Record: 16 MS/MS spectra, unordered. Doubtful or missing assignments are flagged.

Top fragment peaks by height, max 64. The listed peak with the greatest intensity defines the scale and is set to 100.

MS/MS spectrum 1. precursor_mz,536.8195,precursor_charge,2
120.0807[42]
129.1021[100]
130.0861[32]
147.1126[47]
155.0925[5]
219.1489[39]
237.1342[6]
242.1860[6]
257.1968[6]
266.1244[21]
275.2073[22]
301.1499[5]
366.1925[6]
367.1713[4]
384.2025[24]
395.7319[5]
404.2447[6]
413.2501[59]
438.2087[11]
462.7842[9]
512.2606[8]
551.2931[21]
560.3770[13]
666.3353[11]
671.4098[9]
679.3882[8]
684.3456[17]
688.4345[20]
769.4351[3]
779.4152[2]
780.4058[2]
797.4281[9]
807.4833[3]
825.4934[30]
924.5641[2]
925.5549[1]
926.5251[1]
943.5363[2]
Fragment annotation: nothing assigned
Candidate peptides: no reliable match

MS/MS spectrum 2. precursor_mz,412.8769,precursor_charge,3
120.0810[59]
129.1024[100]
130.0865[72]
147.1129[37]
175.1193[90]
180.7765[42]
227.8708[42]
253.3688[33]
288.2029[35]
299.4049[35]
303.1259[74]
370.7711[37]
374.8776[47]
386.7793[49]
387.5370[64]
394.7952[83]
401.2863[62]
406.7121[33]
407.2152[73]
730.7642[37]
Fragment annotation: nothing assigned
Candidate peptides: unknown

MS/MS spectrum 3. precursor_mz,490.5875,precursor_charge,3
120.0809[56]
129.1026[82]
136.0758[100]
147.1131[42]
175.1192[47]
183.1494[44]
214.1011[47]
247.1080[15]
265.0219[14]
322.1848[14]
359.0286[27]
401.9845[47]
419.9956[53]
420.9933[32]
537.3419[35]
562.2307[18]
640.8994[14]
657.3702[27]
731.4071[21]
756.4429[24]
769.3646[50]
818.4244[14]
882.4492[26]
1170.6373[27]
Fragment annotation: nothing assigned
Candidate peptides: unassigned

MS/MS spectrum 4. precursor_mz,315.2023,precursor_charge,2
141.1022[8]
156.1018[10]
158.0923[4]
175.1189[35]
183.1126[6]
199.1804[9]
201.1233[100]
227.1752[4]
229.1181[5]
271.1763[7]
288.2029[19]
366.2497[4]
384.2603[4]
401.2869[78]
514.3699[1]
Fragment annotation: nothing assigned
Candidate peptides: unknown

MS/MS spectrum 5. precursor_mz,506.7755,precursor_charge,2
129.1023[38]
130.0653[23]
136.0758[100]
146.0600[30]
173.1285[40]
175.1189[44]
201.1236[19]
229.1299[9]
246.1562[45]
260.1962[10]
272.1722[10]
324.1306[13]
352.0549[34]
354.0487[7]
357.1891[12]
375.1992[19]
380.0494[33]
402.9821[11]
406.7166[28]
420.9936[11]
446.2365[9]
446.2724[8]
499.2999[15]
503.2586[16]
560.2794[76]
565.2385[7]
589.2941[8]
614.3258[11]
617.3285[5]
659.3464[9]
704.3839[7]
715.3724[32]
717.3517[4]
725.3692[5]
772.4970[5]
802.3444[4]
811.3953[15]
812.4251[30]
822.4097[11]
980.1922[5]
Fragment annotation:
175.1189 y1
173.1285 a2
715.3724 y6
812.4251 y7
406.7166 y7++
201.1236 b2
499.2999 y4
614.3258 y5
272.1722 y2
Candidate peptides:
1. LSPTDNLPR (0.95)

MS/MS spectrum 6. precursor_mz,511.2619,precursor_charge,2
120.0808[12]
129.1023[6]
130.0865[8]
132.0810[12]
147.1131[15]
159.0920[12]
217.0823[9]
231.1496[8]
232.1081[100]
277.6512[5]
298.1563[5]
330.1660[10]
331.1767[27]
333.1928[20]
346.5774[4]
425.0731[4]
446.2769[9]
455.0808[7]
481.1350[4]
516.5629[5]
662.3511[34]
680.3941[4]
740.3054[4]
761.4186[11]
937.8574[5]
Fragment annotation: nothing assigned
Candidate peptides: not identified

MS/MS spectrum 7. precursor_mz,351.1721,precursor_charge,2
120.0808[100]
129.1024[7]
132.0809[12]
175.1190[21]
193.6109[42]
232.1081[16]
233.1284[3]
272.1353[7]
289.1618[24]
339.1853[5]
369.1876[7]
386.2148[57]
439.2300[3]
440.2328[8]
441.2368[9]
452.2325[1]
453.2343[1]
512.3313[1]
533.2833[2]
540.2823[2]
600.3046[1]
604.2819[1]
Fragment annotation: nothing assigned
Candidate peptides: unknown

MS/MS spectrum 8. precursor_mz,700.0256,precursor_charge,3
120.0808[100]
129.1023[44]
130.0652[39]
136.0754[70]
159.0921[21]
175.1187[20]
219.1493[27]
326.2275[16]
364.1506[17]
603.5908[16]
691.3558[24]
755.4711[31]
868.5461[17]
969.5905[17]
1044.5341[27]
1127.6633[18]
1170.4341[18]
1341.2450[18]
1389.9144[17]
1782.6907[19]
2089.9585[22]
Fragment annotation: nothing assigned
Candidate peptides: unidentified

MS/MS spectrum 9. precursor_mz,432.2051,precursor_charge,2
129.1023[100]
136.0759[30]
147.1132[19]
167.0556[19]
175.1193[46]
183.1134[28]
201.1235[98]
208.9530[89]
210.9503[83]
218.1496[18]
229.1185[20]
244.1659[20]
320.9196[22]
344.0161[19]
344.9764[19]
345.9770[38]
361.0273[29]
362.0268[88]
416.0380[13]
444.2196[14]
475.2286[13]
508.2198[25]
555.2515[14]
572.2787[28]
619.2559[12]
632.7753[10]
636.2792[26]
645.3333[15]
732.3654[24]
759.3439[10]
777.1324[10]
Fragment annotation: nothing assigned
Candidate peptides: unidentified

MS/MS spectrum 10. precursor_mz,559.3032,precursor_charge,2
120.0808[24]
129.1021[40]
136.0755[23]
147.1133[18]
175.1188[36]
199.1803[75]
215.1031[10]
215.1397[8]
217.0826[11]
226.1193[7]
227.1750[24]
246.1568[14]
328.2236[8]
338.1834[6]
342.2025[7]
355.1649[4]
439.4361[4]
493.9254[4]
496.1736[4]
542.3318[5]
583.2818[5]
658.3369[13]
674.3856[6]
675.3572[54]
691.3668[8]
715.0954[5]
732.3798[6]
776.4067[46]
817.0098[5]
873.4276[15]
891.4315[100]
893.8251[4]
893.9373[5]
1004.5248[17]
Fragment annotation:
891.4315 y7
199.1803 a2
675.3572 y5
776.4067 y6
175.1188 y1
120.0808 immonium F
227.1750 b2
1004.5248 y8
873.4276 y7-H2O
658.3369 y5-NH3
217.0826 int(DT)
342.2025 b3
226.1193 int(PQ)
338.1834 y5++
Candidate peptides:
1. IIDTPQFQR (0.85)

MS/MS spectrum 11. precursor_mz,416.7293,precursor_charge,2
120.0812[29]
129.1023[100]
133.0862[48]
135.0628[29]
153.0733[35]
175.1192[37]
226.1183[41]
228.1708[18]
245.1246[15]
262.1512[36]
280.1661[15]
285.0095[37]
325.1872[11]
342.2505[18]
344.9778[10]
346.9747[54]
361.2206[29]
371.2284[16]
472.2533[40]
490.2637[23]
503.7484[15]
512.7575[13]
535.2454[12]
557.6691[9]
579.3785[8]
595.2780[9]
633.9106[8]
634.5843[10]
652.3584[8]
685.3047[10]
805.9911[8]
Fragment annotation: nothing assigned
Candidate peptides: no reliable match

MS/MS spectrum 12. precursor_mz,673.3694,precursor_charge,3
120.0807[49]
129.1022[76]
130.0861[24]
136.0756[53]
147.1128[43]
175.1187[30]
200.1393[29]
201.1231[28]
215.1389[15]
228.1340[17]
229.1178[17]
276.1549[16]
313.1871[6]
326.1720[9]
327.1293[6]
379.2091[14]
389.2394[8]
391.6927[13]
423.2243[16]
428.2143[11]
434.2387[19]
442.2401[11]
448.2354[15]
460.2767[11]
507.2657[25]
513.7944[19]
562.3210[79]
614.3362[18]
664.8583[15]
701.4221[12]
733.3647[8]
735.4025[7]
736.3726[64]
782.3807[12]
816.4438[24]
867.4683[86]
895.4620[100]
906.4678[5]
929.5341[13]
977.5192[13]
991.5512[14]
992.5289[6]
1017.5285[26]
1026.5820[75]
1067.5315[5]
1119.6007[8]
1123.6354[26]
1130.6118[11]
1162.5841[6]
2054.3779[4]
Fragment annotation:
895.4620 b7
867.4683 a7
562.3210 y10++
1026.5820 y9
175.1187 y1
1123.6354 y10
513.7944 y9++
448.2354 b7++
391.6927 b6++
782.3807 b6
Candidate peptides:
1. MM[+15.9949]PRHLLPHSGITSLRR (0.45)
2. M[+15.9949]MPRHLLPHSGITSLRR (0.40)

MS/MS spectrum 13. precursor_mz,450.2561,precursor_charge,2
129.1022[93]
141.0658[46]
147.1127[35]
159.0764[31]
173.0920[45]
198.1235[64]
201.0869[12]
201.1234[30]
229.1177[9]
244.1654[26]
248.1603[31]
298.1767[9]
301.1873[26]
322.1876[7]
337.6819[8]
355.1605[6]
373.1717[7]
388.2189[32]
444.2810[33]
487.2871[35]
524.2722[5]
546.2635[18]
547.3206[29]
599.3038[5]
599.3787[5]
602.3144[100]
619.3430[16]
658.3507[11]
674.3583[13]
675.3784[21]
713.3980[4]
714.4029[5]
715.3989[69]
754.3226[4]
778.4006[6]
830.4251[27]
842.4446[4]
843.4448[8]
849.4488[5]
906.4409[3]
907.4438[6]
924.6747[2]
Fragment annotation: nothing assigned
Candidate peptides: no confident match

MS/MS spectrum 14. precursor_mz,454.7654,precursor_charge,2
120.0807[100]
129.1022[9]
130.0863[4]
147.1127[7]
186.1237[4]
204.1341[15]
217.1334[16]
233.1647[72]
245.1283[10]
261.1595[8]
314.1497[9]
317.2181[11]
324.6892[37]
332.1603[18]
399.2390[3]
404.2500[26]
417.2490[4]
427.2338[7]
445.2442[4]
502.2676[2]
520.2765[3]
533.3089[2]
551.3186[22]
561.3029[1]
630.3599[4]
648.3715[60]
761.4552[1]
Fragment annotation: nothing assigned
Candidate peptides: unknown

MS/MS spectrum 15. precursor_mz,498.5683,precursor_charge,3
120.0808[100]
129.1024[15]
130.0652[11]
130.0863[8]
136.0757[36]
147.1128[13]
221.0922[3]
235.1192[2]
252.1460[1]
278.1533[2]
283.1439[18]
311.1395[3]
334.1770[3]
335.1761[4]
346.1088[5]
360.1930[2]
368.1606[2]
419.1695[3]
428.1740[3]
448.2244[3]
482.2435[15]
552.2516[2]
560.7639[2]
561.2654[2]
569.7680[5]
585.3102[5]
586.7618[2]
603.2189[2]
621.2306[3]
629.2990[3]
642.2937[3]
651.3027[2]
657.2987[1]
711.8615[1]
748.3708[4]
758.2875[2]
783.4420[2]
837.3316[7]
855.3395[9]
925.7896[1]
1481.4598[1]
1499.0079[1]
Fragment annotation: nothing assigned
Candidate peptides: none found

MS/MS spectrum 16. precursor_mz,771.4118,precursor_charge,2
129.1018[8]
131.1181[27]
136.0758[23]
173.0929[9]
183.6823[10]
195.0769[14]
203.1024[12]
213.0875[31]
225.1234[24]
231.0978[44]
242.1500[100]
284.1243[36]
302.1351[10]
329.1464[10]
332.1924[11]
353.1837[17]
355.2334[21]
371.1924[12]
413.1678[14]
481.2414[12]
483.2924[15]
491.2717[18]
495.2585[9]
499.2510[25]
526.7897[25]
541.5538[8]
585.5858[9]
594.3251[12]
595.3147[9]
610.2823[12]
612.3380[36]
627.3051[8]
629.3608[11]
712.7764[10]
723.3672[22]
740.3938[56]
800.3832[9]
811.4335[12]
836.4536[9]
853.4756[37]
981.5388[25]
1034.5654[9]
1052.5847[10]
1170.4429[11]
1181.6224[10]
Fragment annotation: nothing assigned
Candidate peptides: unassigned

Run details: The biological material was derived from Homo sapiens. Sample details: strain: MDA-MB-231; material: cell lysate; extract: RNA pull-down with biotinylated antisense probe, on-bead tryptic digest. Proteolysis: trypsin. Note that the data were acquired on Orbitrap Exploris 480 with HCD fragmentation.